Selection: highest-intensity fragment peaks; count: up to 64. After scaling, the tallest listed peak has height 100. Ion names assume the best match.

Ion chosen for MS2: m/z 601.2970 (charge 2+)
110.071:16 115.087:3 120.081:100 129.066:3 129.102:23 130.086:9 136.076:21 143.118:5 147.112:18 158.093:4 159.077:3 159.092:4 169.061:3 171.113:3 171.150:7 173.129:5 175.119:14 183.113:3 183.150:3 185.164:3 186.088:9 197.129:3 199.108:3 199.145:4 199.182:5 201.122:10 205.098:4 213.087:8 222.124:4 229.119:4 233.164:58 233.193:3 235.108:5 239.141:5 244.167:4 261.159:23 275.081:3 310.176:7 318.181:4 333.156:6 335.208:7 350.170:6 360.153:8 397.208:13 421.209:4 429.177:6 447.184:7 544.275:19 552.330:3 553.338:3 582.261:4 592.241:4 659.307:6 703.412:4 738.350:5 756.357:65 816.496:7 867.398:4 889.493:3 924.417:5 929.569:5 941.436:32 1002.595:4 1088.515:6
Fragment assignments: 120.081 (immonium F), 129.102 (y1-H2O), 130.086 (y1-NH3), 136.076 (immonium Y), 147.112 (y1), 158.093 (internal GQ-CO), 186.088 (internal GQ), 205.098 (internal FG), 213.087 (internal PD), 233.164 (a2), 235.108 (internal FS), 261.159 (b2), 310.176 (y2), 318.181 (b3), 333.156 (internal FGQ), 360.153 (internal PDF), 397.208 (y3), 447.184 (internal PDFS), 544.275 (y4), 659.307 (y5), 738.350 (y6-H2O), 756.357 (y6), 924.417 (y8-NH3), 941.436 (y8)
Call: LFGQPDFSYK
Probability correct: 0.99
Formula: C58H80N12O16
Monoisotopic mass: 1200.5815 Da
Mass error: -1.7 ppm
Intensity explained: 70%
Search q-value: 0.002
Measured neutral mass: 1200.579 Da
Peptide ends: one end was not made by the enzyme

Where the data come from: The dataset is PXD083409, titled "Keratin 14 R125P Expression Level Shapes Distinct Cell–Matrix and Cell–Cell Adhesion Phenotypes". Sample species: Homo sapiens. The sample: material: integrin adhesion complexes from keratinocytes; time: 72 h culture; extract: DTBP-crosslinked integrin adhesion complex isolation, in-gel trypsin digestion. Digestion of the proteins employed trypsin. MS used: Q Exactive HF.